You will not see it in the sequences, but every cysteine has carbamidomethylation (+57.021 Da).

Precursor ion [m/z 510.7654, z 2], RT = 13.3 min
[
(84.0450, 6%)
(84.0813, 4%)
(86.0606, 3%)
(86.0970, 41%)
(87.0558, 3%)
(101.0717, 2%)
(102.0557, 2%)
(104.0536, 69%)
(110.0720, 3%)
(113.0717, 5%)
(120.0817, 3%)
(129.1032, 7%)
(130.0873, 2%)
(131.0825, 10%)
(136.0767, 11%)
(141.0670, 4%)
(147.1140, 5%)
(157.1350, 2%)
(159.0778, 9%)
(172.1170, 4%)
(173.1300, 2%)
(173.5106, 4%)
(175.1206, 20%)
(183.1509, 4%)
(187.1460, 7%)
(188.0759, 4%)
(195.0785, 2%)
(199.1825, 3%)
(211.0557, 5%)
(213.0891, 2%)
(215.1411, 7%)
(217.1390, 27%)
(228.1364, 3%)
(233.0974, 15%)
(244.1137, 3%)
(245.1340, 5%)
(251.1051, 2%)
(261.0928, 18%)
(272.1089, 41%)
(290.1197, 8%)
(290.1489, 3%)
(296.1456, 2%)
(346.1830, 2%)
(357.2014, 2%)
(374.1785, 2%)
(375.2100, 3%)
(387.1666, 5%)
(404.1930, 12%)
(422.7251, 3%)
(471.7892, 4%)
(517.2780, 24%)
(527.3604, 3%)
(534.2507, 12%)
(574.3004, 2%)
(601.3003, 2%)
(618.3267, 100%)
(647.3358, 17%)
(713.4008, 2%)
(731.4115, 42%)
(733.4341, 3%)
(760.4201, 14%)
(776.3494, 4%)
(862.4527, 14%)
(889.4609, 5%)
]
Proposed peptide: GTMITLNDR
Match confidence: 0.99
Chemical formula: C41H73N13O15S; Calculated monoisotopic mass: 1019.5070 Da; Protein: L-asparaginase 2-3 (ASP3-3, P0CX78); Neutral mass: 1019.516 Da; Order not shown by the fragments: G1-T2
Ion assignments: 86.0970 [imm(L/I)]; 87.0558 [imm(N)]; 104.0536 [imm(M)]; 131.0825 [a2]; 141.0670 [b2-H2O]; 159.0778 [b2]; 175.1206 [y1]; 187.1460 [internal IT-CO]; 215.1411 [internal IT]; 217.1390 [internal MI-CO]; 228.1364 [internal LN]; 233.0974 [internal TM]; 245.1340 [internal MI]; 272.1089 [b3-H2O]; 290.1197 [b3]; 290.1489 [y2]; 346.1830 [internal TMI]; 357.2014 [y6-H2O^2]; 387.1666 [y3-NH3]; 404.1930 [y3]; 422.7251 [y7-H2O^2]; 517.2780 [y4]; 601.3003 [y5-NH3]; 618.3267 [y5]; 713.4008 [y6-H2O]; 731.4115 [y6]; 862.4527 [y7]

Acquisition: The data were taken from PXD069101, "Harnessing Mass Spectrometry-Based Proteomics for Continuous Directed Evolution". Sample species: Saccharomyces cerevisiae. The sample: method: nano C18 LC, Orbitrap Fusion DDA, label-free. Digestion of the proteins employed trypsin. Acquired with HCD fragmentation.